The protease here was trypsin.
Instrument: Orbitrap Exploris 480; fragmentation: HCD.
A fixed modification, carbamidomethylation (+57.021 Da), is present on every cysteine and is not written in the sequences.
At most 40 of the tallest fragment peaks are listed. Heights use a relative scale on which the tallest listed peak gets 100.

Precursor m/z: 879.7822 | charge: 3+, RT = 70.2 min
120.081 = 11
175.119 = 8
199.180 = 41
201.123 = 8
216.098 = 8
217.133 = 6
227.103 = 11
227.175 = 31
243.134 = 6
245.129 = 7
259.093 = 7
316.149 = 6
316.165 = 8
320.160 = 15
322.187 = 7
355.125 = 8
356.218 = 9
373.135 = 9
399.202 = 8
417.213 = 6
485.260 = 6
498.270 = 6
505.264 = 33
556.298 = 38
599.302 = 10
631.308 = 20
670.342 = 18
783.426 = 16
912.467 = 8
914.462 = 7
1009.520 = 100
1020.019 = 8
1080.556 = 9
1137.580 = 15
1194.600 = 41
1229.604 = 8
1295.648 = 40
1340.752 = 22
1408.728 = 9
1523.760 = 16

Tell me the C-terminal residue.
R, arginine.

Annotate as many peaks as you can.
120.08 = immonium F, 175.12 = y1, 199.18 = a2, 201.12 = internal TV, 216.10 = internal TGG, 217.13 = internal PF-CO, 227.10 = internal PE, 227.18 = b2, 243.13 = internal LE, 245.13 = internal PF, 259.09 = internal EE, 316.15 = internal TVD, 316.17 = internal PFA, 320.16 = internal FAT, 322.19 = y2, 355.13 = internal EEN-H2O, 356.22 = b3, 373.14 = internal EEN, 417.21 = internal PFAT, 485.26 = b4, 505.26 = y8(2+), 556.30 = y4, 599.30 = b5, 631.31 = internal PFATVD, 670.34 = y5, 783.43 = y6, 912.47 = y7, 914.46 = b8, 1009.52 = y8, 1020.02 = y19(2+), 1080.56 = y9, 1137.58 = y10, 1194.60 = y11, 1229.60 = b11, 1295.65 = y12, 1408.73 = y13, 1523.76 = y14

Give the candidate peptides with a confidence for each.
LLEENPFATVDITGGAPELNPHFR [secure, 99%]

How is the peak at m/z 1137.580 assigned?
The signal at m/z 1137.580 corresponds to y10, namely the last 10 residues (GAPELNPHFR), charge 1+.

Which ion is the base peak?
Peak m/z 1009.520 -> y8: the last 8 residues (PELNPHFR), charge 1+.

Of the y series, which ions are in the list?
y1, y2, y4, y5, y6, y7, y8, y9, y10, y11, y12, y13, y14 and y19.

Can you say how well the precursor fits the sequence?
The expected m/z is 879.7818, making the error +0.5 ppm.